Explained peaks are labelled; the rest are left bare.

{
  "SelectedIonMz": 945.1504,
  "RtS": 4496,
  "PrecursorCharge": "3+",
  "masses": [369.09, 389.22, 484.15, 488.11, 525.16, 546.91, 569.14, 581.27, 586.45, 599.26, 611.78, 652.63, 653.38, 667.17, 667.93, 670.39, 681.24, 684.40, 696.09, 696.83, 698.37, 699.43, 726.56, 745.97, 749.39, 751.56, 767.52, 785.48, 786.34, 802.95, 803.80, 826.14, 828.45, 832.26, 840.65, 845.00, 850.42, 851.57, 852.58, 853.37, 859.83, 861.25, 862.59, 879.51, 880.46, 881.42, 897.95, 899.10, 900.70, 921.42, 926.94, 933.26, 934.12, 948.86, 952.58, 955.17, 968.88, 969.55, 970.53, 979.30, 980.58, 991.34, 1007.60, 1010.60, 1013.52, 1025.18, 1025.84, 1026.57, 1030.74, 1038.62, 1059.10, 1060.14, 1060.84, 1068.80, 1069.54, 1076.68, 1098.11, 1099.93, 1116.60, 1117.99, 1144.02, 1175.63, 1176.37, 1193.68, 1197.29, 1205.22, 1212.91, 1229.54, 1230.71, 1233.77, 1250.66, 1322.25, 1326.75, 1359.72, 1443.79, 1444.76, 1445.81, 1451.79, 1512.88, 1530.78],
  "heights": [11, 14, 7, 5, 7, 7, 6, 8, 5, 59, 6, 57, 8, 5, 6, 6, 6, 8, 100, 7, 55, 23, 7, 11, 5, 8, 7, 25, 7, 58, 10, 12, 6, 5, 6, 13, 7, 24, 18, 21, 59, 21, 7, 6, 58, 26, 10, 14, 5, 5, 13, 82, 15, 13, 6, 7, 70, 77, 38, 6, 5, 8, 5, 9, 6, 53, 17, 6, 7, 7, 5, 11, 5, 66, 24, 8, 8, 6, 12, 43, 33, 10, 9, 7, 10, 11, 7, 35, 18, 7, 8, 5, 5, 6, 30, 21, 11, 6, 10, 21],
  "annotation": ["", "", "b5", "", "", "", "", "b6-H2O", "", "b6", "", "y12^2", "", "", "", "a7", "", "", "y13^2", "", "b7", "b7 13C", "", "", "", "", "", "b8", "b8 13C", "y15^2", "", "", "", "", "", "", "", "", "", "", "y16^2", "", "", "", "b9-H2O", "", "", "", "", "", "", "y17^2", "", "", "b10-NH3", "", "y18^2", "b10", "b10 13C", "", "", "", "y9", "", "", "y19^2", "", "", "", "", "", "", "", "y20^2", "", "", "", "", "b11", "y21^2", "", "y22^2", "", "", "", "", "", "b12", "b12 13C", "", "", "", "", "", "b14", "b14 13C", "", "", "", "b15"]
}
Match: (-17.03)-QVASDDVSLAFLDVSPAQEGHTLVVPR
Assignment confidence: very high, 99%
Modifications: cyclisation to pyroglutamate on the N-terminus
Formula: C125H197N33O42
Monoisotopic mass: 2832.4294 Da
Bonds covered: 11 of 26
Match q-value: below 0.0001
Source protein: HIT family protein (H641_02453, U1FDS3)
Residues: 17-43
Protein's organism: Cutibacterium granulosum

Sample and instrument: The sample under study is from Cutibacterium granulosum DSM 20700. Enzyme used for proteolysis: trypsin. How were the spectra acquired? On Orbitrap Fusion Lumos, using CID. Fragment m/z values are accurate only to about 0.5.